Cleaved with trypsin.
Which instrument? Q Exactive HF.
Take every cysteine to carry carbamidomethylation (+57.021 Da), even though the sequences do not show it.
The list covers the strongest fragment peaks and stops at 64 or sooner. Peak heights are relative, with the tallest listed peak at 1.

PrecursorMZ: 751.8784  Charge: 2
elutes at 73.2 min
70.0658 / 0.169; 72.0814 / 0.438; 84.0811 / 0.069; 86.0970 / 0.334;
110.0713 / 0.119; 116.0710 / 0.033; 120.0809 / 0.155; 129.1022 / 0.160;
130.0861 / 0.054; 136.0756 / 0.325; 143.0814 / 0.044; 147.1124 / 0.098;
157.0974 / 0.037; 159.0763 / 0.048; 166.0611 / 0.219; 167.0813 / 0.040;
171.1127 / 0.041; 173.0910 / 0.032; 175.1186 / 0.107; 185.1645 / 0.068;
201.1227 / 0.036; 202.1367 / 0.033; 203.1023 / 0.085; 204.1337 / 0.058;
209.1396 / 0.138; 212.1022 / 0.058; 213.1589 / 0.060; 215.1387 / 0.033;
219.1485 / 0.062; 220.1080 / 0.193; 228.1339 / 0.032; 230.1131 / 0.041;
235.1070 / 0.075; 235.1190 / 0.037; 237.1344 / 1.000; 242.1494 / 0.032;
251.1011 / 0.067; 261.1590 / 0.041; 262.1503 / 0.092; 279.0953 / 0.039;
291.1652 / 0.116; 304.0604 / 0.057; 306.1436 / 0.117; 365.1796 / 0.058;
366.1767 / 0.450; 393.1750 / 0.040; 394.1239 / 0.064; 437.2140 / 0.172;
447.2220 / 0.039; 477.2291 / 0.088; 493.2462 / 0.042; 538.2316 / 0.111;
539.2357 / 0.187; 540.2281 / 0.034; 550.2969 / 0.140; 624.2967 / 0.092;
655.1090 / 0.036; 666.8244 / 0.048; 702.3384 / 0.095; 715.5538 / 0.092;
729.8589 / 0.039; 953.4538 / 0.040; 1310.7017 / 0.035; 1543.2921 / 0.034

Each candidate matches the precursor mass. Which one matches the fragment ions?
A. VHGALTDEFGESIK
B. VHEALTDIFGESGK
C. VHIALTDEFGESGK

The answer is B, VHEALTDIFGESGK. The b and y ions that match come to 3 for A, 11 for B and 7 for C.

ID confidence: 99%
Peak annotations: 72.0814 imm V | 84.0811 imm K-17 | 86.0970 imm L/I | 110.0713 imm H | 120.0809 imm F | 129.1022 y1-18 | 130.0861 y1-17 | 147.1124 y1 | 204.1337 y2 | 209.1396 a2 | 215.1387 internal LT | 237.1344 b2 | 261.1590 internal IF | 291.1652 y3 | 366.1767 b3 | 437.2140 b4 | 447.2220 internal IFGE | 477.2291 y5 | 550.2969 b5 | 624.2967 y6 | 702.3384 y13^2+ | 953.4538 y9